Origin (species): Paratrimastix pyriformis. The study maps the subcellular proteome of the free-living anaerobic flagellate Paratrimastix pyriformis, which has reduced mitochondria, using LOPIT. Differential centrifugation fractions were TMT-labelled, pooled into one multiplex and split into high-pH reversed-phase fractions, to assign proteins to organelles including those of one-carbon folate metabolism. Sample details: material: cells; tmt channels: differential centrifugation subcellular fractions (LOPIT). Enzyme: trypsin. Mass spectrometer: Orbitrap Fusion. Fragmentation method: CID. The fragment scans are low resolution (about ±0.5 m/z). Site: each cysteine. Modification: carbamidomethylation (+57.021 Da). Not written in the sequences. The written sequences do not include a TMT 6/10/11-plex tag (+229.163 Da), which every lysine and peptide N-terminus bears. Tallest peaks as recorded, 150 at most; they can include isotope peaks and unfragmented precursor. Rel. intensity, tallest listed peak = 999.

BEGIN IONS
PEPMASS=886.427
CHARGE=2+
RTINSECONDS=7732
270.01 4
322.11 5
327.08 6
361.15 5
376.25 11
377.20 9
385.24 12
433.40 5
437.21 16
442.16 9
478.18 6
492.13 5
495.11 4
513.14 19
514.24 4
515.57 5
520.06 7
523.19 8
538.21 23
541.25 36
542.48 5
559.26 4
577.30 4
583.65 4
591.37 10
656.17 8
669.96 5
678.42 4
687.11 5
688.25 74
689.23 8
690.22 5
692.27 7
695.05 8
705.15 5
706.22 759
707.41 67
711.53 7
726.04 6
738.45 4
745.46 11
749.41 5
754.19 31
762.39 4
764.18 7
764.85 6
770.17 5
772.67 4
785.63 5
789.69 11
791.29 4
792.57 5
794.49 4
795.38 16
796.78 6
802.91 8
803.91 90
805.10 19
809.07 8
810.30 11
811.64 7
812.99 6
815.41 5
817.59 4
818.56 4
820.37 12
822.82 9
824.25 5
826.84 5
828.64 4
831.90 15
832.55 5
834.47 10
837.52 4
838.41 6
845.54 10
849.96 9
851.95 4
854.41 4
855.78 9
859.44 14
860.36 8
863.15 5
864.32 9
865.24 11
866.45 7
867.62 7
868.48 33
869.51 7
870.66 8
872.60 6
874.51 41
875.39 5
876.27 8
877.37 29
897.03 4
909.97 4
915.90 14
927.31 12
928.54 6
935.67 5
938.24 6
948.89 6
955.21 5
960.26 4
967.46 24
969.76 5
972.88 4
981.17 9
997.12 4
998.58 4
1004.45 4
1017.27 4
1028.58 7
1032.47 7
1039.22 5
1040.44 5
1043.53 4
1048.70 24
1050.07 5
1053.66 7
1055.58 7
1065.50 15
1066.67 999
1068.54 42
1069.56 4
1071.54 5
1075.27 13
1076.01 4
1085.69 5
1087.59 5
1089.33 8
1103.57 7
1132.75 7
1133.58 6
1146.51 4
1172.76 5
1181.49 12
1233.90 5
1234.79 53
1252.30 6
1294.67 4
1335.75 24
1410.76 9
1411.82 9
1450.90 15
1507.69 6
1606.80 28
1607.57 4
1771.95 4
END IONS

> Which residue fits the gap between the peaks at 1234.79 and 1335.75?
The spacing comes out at 100.96. That corresponds to threonine (T), residue mass 101.05.

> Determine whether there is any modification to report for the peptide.
Yes, specifically oxidation on M14.

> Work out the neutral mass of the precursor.
1770.839 Da, i.e. (m/z − 1.00728) × 2.

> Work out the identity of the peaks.
y5 (538.21), y7 +PA (706.22), b6 (967.46), b9 +VPA (1234.79), b10 +T (1335.75), b13 +DGV (1606.80), b13++ (803.91), b7-H2O (1048.70), y10 or b7 (1066.67), precursor-H2O++ (877.37), y7 iso1 (707.41)

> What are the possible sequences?
FTLDCTVPATDGVM(+15.99) (0.99)

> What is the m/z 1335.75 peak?
The signal at m/z 1335.75 corresponds to b10, namely the first 10 residues (FTLDCTVPAT), charge 1+.

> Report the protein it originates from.
Large ribosomal subunit protein eL22 (PAPYR_1076, A0ABQ8UVK2), residues 15 to 28.

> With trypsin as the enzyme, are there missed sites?
Missed sites: 0.

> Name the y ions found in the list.
y5 and y7.